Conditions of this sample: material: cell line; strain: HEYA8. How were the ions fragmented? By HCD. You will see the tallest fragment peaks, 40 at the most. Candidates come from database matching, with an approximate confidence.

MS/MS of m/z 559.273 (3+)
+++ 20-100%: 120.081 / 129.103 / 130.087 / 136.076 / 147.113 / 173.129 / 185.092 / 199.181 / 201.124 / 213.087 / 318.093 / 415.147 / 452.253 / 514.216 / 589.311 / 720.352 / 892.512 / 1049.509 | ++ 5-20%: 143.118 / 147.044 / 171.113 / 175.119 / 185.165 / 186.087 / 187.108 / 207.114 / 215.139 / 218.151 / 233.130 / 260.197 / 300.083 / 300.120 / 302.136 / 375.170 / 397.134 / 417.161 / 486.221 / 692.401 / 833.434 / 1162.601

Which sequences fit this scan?
PDSDVLSEIMHSFAK, 0.99

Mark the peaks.
ion	m/z
y1 +K	147.113
y2 +A	218.151
y4 +SF	452.253
y5 +H	589.311
y6 +M	720.352
y7 +I	833.434
y9 +SE	1049.509
y10 +L	1162.601
b2 +PD	213.087
b3 +S	300.120
b4 +D	415.147
b5 +V	514.216
y1-H2O	129.103
y1-NH3	130.087
y2-NH3	201.124
b4-H2O	397.134
a2	185.092
a5	486.221
int. DSD-H2O	300.083
int. SDV	302.136
int. DSD	318.093
int. DSDV	417.161
imm F	120.081

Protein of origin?
Importin-5 (IPO5, O00410), residues 761 to 775.

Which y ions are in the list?
y1, y2, y4, y5, y6, y7, y9 and y10.